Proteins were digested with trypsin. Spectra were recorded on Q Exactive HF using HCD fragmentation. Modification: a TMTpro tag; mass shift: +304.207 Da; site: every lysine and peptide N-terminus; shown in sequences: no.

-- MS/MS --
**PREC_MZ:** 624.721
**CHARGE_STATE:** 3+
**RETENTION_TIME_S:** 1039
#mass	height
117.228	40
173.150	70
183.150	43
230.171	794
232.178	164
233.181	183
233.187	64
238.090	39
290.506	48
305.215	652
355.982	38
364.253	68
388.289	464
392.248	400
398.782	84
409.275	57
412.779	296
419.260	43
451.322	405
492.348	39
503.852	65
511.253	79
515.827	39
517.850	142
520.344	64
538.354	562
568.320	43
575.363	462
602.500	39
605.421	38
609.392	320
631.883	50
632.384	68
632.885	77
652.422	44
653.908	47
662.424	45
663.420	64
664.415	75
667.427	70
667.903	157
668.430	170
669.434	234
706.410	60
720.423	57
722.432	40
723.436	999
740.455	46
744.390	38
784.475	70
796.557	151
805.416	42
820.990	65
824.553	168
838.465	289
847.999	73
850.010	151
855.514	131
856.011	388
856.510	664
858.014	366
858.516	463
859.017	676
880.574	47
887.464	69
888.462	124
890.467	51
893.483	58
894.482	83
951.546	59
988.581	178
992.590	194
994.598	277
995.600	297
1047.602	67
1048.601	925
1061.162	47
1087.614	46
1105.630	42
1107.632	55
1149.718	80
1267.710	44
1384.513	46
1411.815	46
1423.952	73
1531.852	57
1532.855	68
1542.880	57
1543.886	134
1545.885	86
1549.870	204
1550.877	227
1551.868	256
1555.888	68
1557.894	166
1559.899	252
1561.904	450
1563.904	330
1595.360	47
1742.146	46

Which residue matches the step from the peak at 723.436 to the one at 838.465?
A gap of 115.029 fits aspartate (D), residue mass 115.027.

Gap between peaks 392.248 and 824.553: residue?
The residue mass of lysine (K) with a TMTpro tag is 432.302, which matches the gap of 432.305.

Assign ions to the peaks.
m/z 305.22: tag ion
m/z 364.25: a1
m/z 392.25: b1
m/z 412.78: b2^2
m/z 451.32: y1
m/z 511.25: int. PLDNA
m/z 517.85: b4^2
m/z 520.34: y2-H2O
m/z 538.35: y2
m/z 575.36: b5^2
m/z 609.39: y3
m/z 632.38: b6^2
m/z 632.89: b6^2 isotope
m/z 667.90: b7^2
m/z 706.41: y4-NH3
m/z 723.44: y4
m/z 796.56: a2
m/z 824.55: b2
m/z 838.47: y5
m/z 951.55: y6
m/z 1048.60: y7
m/z 1149.72: b5

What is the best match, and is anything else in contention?
SKPLDNASK 0.99

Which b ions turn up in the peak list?
b1, b2, b4, b5, b6 and b7.

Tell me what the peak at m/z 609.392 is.
The ion at m/z 609.392 is y3, corresponding to the last 3 residues (ASK), charge 1+.

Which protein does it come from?
Syntaxin-binding protein 3 (Stxbp3, Q60770), residues 198 to 206; it is shared, with other genes numbering 1.